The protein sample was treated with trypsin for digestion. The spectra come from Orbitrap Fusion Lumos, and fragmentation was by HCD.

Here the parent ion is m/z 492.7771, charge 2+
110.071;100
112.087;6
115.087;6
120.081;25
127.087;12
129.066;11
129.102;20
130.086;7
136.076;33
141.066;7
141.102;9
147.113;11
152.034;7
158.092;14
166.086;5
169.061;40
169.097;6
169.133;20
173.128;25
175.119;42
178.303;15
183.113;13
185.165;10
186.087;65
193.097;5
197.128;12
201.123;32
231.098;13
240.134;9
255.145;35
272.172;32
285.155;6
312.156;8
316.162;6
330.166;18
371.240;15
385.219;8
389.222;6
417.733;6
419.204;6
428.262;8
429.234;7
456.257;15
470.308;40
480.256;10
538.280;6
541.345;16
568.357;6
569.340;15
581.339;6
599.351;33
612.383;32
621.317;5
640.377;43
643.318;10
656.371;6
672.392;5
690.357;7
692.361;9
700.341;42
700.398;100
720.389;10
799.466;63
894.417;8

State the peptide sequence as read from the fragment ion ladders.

Taking the precursor at m/z 492.7771 with its charge of 2+, we get a neutral mass of 983.540 Da.

Reading from the C-terminal end, the y series starts at water plus a proton (19.018):
y1 175.119: +156.101 = R
y2 272.172: +97.053 = P
y3 371.240: +99.068 = V
y4 470.308: +99.068 = V
y5 599.351: +129.043 = E
y6 700.398: +101.047 = T
y7 799.466: +99.068 = V
Difference between MH+ and the last y ion: 185.08 = a gap consistent with A + N, or G + Q

Reading from the N-terminal end, the b series starts at a proton (1.007):
b2 186.087: +185.080 = a gap consistent with A + N, or G + Q
b3 285.155: +99.068 = V

Together the steps give <185.080>VTEVVPR, with each open stretch written as its mass.

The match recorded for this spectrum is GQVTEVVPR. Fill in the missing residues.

The gap of 185.080 is GQ, calculated 185.080.
Calculated mass 983.540 Da; observed 983.540 Da.

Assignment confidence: 99%
Annotation: 700.398: y6 | 186.087: b2 | 799.466: y7 | 175.119: y1 | 470.308: y4 | 169.061: b2-NH3 | 255.145: y2-NH3 | 599.351: y5 | 272.172: y2 | 330.166: int(VTE) | 371.240: y3 | 158.092: a2 | 312.156: int(VTE-H2O) | 429.234: int(VTEV) | 112.087: imm(R-NH3) | 285.155: b3 | 581.339: y5-H2O